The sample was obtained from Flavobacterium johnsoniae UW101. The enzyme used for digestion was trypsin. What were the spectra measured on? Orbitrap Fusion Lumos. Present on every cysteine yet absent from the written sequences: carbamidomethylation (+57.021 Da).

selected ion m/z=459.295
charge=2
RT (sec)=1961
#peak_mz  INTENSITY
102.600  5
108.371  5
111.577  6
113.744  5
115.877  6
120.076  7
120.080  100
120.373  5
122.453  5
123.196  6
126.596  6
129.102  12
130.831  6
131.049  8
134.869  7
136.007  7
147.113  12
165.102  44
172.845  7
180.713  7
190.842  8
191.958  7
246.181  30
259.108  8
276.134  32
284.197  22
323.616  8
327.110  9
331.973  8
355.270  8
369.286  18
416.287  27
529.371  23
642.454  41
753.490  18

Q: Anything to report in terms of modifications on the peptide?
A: No, there is none to report.

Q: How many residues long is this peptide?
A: 8 residues long.

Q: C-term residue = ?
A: Residue: lysine (K).

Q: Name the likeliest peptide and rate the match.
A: FQIIGIVK [confident, 99%]

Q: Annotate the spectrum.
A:
imm F 120.080
y1-H2O 129.102
y1 147.113
y2 246.181
b2-NH3 259.108
b2 276.134
int IIG 284.197
y4 416.287
y5 529.371
y6 642.454
y7-NH3 753.490

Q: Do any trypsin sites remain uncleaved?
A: Missed cleavages: none.

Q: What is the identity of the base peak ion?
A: At m/z 120.080: imm F, corresponding to the immonium ion of phenylalanine.

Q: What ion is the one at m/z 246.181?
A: Ion: y2. m/z: 246.181. Corresponds to the last 2 residues (VK), charge 1+.